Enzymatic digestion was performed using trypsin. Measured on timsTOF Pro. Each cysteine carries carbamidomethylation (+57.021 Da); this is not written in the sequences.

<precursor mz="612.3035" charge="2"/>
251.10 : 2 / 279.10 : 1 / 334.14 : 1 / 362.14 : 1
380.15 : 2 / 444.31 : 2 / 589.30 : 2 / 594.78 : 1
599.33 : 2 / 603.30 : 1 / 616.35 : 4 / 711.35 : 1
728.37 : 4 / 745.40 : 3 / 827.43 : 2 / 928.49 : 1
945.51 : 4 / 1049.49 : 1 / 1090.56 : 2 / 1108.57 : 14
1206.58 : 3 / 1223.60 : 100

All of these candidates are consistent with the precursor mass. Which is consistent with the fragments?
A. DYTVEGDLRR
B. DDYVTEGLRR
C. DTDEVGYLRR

Answer: A
b and y ions matched to peaks: 8 for A, 3 for B and 3 for C.

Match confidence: 99%
Peak identities: {"parent": 1223.60, "y(9)": 1108.57, "y(5)": 616.35, "y(8)": 945.51, "y(6)-NH3": 728.37, "y(6)": 745.40, "y(9)-H2O": 1090.56, "b(3)": 380.15, "y(5)-NH3": 599.33, "y(3)": 444.31, "y(7)-NH3": 827.43, "a(2)": 251.10, "b(2)": 279.10, "b(3)-H2O": 362.14, "parent-H2O++": 603.30, "y(8)-NH3": 928.49, "b(9)": 1049.49}